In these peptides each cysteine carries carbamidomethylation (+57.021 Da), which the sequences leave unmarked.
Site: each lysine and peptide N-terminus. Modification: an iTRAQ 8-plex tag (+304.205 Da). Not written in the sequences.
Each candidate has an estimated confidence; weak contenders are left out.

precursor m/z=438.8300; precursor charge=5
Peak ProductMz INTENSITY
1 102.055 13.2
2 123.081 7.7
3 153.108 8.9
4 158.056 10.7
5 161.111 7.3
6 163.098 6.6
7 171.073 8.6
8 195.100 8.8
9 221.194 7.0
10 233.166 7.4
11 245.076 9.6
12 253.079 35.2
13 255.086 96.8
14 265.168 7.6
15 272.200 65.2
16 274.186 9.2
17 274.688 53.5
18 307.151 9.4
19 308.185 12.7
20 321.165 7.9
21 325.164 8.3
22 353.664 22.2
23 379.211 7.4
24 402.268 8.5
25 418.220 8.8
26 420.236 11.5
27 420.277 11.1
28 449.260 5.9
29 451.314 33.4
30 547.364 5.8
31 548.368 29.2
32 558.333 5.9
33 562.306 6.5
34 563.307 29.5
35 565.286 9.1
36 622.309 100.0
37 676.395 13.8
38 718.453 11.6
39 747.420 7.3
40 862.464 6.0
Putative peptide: SGNLADEFDFLEPK
How sure: good, 90%
Calculated monoisotopic mass: 2189.1466 Da
Precursor error: -15.0 ppm
Intensity explained: 26%
Cleavages seen: 7 of 13
Neutral mass: 2189.114 Da
What each peak is: 102.055 E immonium, 274.688 y2(2+), 449.260 b2, 451.314 y1, 548.368 y2, 563.307 b3, 676.395 b4, 747.420 b5, 862.464 b6

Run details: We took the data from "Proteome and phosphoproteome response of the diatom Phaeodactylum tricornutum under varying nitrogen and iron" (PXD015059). Organism(s): Phaeodactylum tricornutum. Proteins were cut into peptides with trypsin. Run on LTQ Orbitrap Velos.